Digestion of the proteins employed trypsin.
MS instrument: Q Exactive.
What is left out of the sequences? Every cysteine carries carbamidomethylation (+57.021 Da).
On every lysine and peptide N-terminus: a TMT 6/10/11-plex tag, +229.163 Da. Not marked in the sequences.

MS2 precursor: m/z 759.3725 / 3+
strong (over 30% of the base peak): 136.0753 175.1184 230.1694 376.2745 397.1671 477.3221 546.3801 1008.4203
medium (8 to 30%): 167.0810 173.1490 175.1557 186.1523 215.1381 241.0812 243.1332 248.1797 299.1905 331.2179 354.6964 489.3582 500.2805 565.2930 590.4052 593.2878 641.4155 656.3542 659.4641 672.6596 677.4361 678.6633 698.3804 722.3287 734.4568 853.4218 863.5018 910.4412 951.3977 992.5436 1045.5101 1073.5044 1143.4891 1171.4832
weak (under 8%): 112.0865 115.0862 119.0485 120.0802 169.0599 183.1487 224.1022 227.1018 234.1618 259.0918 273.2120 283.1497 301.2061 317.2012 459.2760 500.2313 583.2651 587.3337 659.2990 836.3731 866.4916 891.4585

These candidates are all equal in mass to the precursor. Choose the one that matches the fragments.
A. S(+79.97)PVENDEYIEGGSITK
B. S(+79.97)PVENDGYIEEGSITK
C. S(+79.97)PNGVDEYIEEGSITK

B. Matched b and y ion counts: 10 for A, 14 for B and 10 for C.

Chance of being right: 99%
Explained peaks: Imm-Y = 136.0753, IT internal = 215.1381, cleaved tag = 230.1694, EE-H2O internal = 241.0812, IE internal = 243.1332, EE internal = 259.0918, y1+ = 376.2745, b1+ = 397.1671, y2+ = 477.3221, a3+ = 565.2930, y3+ = 590.4052, b3+ = 593.2878, y4+ = 677.4361, b4+ = 722.3287, y5+ = 734.4568, b5+ = 836.3731, b6-H3PO4+ = 853.4218, y6+ = 863.5018, b7-H3PO4+ = 910.4412, b6+ = 951.3977, y7+ = 992.5436, b7+ = 1008.4203, b8-H3PO4+ = 1073.5044, a8+ = 1143.4891, b8+ = 1171.4832